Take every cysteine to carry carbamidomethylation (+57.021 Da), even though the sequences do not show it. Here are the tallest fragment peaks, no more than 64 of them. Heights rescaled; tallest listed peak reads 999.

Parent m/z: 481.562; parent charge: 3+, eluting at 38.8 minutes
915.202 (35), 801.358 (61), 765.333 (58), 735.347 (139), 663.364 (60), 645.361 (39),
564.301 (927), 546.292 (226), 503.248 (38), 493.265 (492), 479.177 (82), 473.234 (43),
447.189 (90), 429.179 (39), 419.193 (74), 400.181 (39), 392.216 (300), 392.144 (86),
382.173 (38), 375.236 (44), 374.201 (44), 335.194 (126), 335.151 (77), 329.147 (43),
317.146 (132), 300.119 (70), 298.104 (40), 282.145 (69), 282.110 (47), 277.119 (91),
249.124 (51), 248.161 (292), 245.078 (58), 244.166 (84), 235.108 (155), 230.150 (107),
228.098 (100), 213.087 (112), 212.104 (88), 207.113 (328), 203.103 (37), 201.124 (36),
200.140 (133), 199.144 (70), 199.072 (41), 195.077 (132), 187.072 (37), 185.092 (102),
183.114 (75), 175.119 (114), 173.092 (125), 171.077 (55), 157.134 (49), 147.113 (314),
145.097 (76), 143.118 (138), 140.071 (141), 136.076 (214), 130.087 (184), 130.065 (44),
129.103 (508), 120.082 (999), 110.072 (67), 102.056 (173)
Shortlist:
1. ETSFEDAVATGSTK, 0.99
Mods: none | Matched intensity: 71% | Cleavages seen: 7 of 13 | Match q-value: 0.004 | Neutral mass: 1441.664 Da | Order taken from the database: E1-A7
Peaks accounted for: [(102.056, "a1"), (120.082, "imm(F)"), (129.103, "y1-H2O"), (130.087, "y1-NH3"), (145.097, "AT-CO internal"), (147.113, "y1"), (173.092, "AT internal"), (187.072, "DA internal"), (203.103, "a2"), (207.113, "SF-CO internal"), (213.087, "b2-H2O"), (230.150, "y2-H2O"), (235.108, "SF internal"), (245.078, "ED internal"), (248.161, "y2"), (249.124, "FE-CO internal"), (277.119, "FE internal"), (300.119, "b3-H2O"), (317.146, "ATGS internal"), (335.194, "y3"), (374.201, "y4-H2O"), (392.144, "FED internal"), (392.216, "y4"), (447.189, "b4-H2O"), (479.177, "SFED internal"), (493.265, "y5"), (546.292, "y6-H2O"), (564.301, "y6"), (645.361, "y7-H2O"), (663.364, "y7")]

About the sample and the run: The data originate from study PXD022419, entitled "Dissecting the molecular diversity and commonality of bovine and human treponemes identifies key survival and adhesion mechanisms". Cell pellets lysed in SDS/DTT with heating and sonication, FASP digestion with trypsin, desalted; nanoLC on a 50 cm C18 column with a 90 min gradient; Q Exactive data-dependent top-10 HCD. Experimental condition: material: cell pellet. Digestion of the proteins employed trypsin. Analysis was carried out on Q Exactive.